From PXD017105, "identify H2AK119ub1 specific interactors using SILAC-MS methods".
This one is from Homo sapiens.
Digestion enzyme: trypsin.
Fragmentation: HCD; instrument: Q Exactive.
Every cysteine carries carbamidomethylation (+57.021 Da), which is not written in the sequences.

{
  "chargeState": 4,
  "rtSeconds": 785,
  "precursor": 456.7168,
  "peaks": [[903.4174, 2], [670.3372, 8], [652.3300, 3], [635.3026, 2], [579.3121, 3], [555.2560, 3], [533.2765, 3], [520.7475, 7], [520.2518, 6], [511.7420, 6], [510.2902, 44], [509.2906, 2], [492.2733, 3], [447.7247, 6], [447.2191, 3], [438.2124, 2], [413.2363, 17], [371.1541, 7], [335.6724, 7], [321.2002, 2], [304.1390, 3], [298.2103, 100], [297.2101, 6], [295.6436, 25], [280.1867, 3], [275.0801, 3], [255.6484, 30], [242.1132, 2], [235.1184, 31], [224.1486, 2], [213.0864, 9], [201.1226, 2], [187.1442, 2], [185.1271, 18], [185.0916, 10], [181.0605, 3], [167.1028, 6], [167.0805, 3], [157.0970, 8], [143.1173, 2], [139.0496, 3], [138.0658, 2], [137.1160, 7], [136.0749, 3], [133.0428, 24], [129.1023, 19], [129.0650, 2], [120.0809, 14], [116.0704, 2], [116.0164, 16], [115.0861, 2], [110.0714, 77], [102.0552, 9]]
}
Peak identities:
- y1 +R(+10), 185.1271
- y2 +L, 298.2103
- y3 +D, 413.2363
- y4 +P, 510.2902
- y4 2+, 255.6484
- b2 +HP, 235.1184
- b6, 670.3372
- b6 2+, 335.6724
- b10 2+, 520.7475
- b3-H2O, 304.1390
- b6-H2O, 652.3300
- b9-H2O 2+, 447.2191
- b10-H2O 2+, 511.7420
- int PS-CO, 157.0970
- int PS-H2O, 167.0805
- int PS, 185.0916
- int PD, 213.0864
- int SK(+8), 224.1486
- int PSG, 242.1132
- int CN, 275.0801
- int PSK(+8), 321.2002
- int PSGE, 371.1541
- int PSK(+8)PD, 533.2765
- imm E, 102.0552
- imm H, 110.0714
- imm C(cam), 133.0428
Candidate: HPSK(+8)PDPSGECNPDLR(+10) - 90%
Molecular formula: C62[13C]12H116N18[15N]6O27S
Theoretical neutral mass: 1822.8387 Da
Precursor mass error: -0.3 ppm
Intensity explained: 75%
Bond coverage: 7 of 15
Measured neutral mass: 1822.838 Da